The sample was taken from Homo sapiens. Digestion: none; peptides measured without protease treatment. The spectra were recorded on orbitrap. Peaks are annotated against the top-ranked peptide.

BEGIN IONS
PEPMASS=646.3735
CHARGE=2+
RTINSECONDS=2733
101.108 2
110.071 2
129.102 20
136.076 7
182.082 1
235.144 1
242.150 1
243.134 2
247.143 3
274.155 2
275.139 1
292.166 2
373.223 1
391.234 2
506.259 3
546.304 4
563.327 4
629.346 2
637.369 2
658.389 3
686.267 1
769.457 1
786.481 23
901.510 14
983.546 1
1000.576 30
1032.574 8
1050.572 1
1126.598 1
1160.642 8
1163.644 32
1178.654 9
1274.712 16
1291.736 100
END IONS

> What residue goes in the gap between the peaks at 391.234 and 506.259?
The observed gap, 115.025, agrees with the residue mass of aspartate (D), 115.027.

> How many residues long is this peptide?
The peptide is 10 residues long.

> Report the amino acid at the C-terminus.
L/I, leucine or isoleucine.

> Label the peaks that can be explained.
658.389 [y5], 786.481 [y6 +K], 901.510 [y7 +D], 1000.576 [y8 +V], 1163.644 [y9 +Y], 292.166 [b2 +KY], 391.234 [b3 +V], 506.259 [b4 +D], 1032.574 [b8], 1160.642 [b9 +Q], 242.150 [y2-H2O], 243.134 [y2-NH3], 769.457 [y6-NH3], 983.546 [y8-NH3], 274.155 [b2-H2O], 275.139 [b2-NH3], 373.223 [b3-H2O], 101.108 [a1], 637.369 [precursor-H2O²⁺], 1291.736 [precursor], 136.076 [immonium Y]

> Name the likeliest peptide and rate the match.
KYVDKRLEQL [0.99]

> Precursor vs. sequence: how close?
Using the theoretical m/z of 646.3721, one obtains an error of +2.2 ppm.

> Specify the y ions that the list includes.
y5, y6, y7, y8 and y9.

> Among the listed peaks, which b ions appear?
b2, b3, b4, b8 and b9.

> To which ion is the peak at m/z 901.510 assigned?
m/z: 901.510 | Ion: y7 | Description: the last 7 residues (DKRLEQL), charge 1+